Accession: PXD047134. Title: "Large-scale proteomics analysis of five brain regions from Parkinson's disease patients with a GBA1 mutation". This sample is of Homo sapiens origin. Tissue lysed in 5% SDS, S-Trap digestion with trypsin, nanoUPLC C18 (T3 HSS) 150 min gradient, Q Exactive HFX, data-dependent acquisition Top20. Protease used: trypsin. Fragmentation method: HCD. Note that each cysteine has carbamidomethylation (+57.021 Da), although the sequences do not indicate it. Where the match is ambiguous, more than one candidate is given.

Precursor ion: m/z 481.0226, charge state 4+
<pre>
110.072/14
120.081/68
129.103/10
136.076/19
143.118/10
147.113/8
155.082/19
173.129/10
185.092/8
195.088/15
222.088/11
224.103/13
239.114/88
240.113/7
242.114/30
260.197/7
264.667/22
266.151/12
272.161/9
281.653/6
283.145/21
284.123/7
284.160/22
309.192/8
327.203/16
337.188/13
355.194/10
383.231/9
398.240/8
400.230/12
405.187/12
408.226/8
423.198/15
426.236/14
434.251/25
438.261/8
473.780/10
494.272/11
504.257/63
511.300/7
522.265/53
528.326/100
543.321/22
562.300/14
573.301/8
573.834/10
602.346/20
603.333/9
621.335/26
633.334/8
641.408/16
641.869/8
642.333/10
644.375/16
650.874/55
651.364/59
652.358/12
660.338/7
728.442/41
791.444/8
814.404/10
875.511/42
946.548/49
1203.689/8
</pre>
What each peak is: 147.11 [y1] | 528.33 [y4] | 264.67 [y4++] | 641.41 [y5] | 728.44 [y6] | 875.51 [y7] | 438.26 [y7++] | 946.55 [y8] | 473.78 [y8++] | 573.83 [y10++] | 1203.69 [y11] | 602.35 [y11++] | 650.87 [y12++] | 434.25 [y12+++] | 239.11 [b2] | 423.20 [b4] | 522.27 [b5] | 621.34 [b6] | 129.10 [y1-H2O] | 511.30 [y4-NH3] | 641.87 [y12-H2O++] | 405.19 [b4-H2O] | 504.26 [b5-H2O] | 494.27 [a5] | 155.08 [internal PG] | 185.09 [internal PS] | 224.10 [internal PGS-H2O] | 242.11 [internal PGS] | 266.15 [internal PSV-H2O] | 272.16 [internal SIA] | 284.16 [internal PSV] | 383.23 [internal PSVV] | 426.24 [internal SLPQ] | 573.30 [internal PGSIAF] | 110.07 [imm(H)] | 120.08 [imm(F)]
What it could be:
* THPSVVPGSIAFSLPQRK (confidence 0.99)
Modified residues: none
Formula: C87H141N25O24
Calculated monoisotopic mass: 1920.0581 Da
Precursor mass error: +1.6 ppm
Bond coverage: 12 of 17
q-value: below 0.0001
From protein: Vesicle-fusing ATPase (NSF, P46459)
Protein positions: 51-68
Neutral mass: 1920.061 Da